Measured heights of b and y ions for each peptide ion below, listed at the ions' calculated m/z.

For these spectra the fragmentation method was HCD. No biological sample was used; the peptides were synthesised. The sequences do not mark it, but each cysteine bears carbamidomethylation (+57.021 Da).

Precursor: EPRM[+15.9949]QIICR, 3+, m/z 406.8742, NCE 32
175.119,18 y1
224.620,3 y3++
335.150,35 y2
448.234,100 y3
545.286,2 y8++
561.318,10 y4
658.298,1 b5
689.376,3 y5

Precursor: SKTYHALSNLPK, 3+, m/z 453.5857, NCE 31
147.113,14 y1
216.134,21 b2
244.166,100 y2
309.156,45 b5++
317.182,3 b3
344.674,16 b6++
357.250,7 y3
371.727,3 y7++
401.216,7 b7++
440.256,83 y8++
471.293,8 y4
480.245,3 b4
501.754,25 b9++
521.788,14 y9++
558.325,48 y5
572.311,64 y10++
617.304,16 b5
636.359,17 y11++
671.409,36 y6
688.341,8 b6
742.446,46 y7
801.425,3 b7
879.505,13 y8
1002.500,12 b9
1115.584,2 b10

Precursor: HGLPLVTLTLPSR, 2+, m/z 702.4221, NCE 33
175.119,4 y1
195.088,71 b2
308.172,66 b3
359.204,7 y3
405.224,1 b4
472.288,3 y4
518.309,3 b5
548.840,4 y10++
573.336,5 y5
605.382,2 y11++
617.377,4 b6
686.420,5 y6
787.467,16 y7
886.536,10 y8
999.620,6 y9
1096.672,100 y10
1209.757,11 y11
1266.778,14 y12

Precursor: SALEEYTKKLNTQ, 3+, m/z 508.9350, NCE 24
147.076,2 y1
159.076,19 b2
248.124,1 y2
272.160,2 b3
498.280,2 y8++
562.801,5 y9++
627.322,23 y10++
683.864,100 y11++
719.383,11 y12++

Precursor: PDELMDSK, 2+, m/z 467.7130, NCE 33
147.113,27 y1
213.087,48 b2
234.145,100 y2
342.130,49 b3
349.172,29 y3
455.214,22 b4
480.212,26 y4
586.254,4 b5
593.296,29 y5
701.281,15 b6
722.339,44 y6
837.366,76 y7

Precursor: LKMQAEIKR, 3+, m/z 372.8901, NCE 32
175.119,58 y1
208.653,13 y3++
242.186,8 b2
273.174,1 y4++
303.214,33 y2
308.692,3 y5++
372.722,6 y6++
373.227,6 b3
416.298,39 y3
438.242,18 y7++
502.289,33 y8++
545.341,32 y4
616.378,100 y5
701.365,3 b6
744.436,50 y6
875.477,32 y7

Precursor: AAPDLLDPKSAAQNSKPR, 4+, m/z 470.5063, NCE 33
143.081,14 b2
175.119,3 y1
244.153,2 y4++
272.172,21 y2
301.174,3 y5++
362.872,6 y10+++
365.204,3 y6++
395.223,100 y11+++
400.267,7 y3
400.722,12 y7++
436.241,8 y8++
461.256,1 b9++
479.757,68 y9++
487.299,14 y4
508.955,3 y14+++
543.804,38 y10++
547.297,5 y15+++
579.648,9 y16+++
592.331,68 y11++
601.342,23 y5
649.844,9 y12++
706.386,8 y13++
729.400,9 y6
762.928,7 y14++
800.437,11 y7
820.442,9 y15++
871.474,6 y8
958.506,18 y9
1086.601,2 y10
1183.654,2 y11

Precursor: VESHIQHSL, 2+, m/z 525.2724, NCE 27
110.071,8 immonium H
132.102,6 y1
219.134,30 y2
229.118,48 b2
316.150,8 b3
356.193,19 y3
367.701,12 y6++
411.217,100 y7++
416.209,50 b7++
453.209,18 b4
459.725,81 b8++
475.738,39 y8++
484.251,12 y4
566.293,20 b5
597.336,24 y5
694.352,29 b6
734.394,20 y6
821.426,66 y7
831.411,29 b7
950.469,12 y8

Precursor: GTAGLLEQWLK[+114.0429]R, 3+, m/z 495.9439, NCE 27
159.076,44 b2
175.119,31 y1
417.257,44 y2
422.743,10 y5++
487.264,9 y6++
530.341,73 y3
543.806,43 y7++
600.348,25 y8++
628.859,60 y9++
664.378,100 y10++
716.420,69 y4
770.404,7 b8
844.479,60 y5
956.484,9 b9
973.521,57 y6
1086.605,10 y7

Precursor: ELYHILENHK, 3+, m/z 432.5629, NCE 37
147.113,89 y1
199.611,9 y3++
243.134,12 b2
284.172,100 y2
398.215,39 y3
445.746,46 y7++
527.257,59 y4
640.341,73 y5
753.425,71 y6

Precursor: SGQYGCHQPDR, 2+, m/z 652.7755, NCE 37
145.061,28 b2
175.119,66 y1
273.119,43 b3
290.146,3 y2
326.662,8 y5++
387.199,100 y3
406.677,5 y6++
435.188,8 y7++
508.206,3 b9++
515.257,34 y4
516.719,24 y8++
609.259,4 y10++
652.316,45 y5
790.294,9 b7
812.347,20 y6
869.368,89 y7
918.352,8 b8
1015.405,3 b9
1032.432,55 y8
1160.490,3 y9

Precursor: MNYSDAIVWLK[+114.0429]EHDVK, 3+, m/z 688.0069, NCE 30
147.113,24 y1
246.091,92 b2
246.181,45 y2
361.208,15 y3
409.154,10 b3
435.227,5 y6++
491.769,7 y7++
498.267,21 y4
584.809,30 y8++
627.310,30 y5
634.343,34 y9++
690.885,15 y10++
726.404,22 y11++
783.917,47 y12++
827.433,77 y13++
869.448,55 y6
908.965,100 y14++
965.987,69 y15++
982.532,48 y7
1168.611,87 y8
1267.679,50 y9

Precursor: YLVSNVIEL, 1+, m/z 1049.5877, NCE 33
261.145,3 y2
277.155,100 b2
374.229,6 y3
376.223,39 b3
463.255,10 b4
577.298,46 b5
676.366,47 b6
789.451,3 b7
918.493,2 b8

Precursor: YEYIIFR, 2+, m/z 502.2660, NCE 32
175.119,17 y1
293.113,33 b2
322.187,6 y2
435.271,30 y3
456.177,5 b3
548.355,29 y4
711.419,100 y5
840.461,28 y6